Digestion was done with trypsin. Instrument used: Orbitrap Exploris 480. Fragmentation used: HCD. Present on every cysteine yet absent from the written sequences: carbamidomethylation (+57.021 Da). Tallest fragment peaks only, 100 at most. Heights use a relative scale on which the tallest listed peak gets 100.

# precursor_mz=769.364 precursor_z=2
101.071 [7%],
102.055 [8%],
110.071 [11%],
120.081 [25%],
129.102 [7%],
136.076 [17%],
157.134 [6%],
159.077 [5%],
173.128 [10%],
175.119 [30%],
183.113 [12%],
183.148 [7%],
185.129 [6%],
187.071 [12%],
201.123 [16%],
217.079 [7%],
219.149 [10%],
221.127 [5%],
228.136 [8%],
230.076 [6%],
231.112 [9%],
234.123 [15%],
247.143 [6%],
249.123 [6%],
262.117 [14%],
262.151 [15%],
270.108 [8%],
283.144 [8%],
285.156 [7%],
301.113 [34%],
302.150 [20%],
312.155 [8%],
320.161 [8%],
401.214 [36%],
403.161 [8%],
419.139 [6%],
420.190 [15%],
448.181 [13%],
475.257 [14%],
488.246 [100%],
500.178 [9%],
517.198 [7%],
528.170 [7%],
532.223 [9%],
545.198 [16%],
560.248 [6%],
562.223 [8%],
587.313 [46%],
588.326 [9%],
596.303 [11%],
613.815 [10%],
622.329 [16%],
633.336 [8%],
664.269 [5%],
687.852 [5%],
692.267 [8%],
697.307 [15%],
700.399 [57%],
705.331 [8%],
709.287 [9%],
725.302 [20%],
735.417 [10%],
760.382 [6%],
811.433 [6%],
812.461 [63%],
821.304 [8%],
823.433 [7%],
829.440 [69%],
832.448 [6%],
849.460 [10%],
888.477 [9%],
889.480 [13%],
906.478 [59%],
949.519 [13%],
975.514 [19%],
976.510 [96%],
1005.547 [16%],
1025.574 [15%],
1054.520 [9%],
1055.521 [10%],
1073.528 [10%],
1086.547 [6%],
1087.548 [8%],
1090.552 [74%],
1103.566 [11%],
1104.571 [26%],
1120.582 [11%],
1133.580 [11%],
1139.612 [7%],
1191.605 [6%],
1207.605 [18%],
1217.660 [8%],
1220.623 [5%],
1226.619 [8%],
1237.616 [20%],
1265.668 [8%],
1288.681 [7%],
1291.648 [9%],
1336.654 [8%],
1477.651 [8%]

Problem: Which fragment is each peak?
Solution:
175.119: y(1)+
401.214: y(3)+
488.246: y(4)+
587.313: y(5)+
700.399: y(6)+
829.440: y(7)+
976.510: y(8)+
1090.552: y(9)+
1237.616: y(10)+
187.071: b(2)+
301.113: b(3)+
448.181: b(4)+
562.223: b(5)+
709.287: b(6)+
811.433: y(7)-H2O+
1073.528: y(9)-NH3+
545.198: b(5)-NH3+
692.267: b(6)-NH3+
821.304: b(7)-NH3+
159.077: a(2)+
420.190: a(4)+
230.076: int(DN)
234.123: int(NF-CO)
262.117: int(NF)
102.055: E immonium
120.081: F immonium

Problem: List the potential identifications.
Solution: ADNFNFELVSPER
Reliability: 0.99
Likely co-fragmented peptide: FTALQSGEIDVLSR, 2+, precursor 768.41. Ions: b(2)+ 249.123, y(2)+ 262.151, b(3)+ 320.161, y(8)+ 888.477, y(9)+ 975.514, y(10)+ 1103.566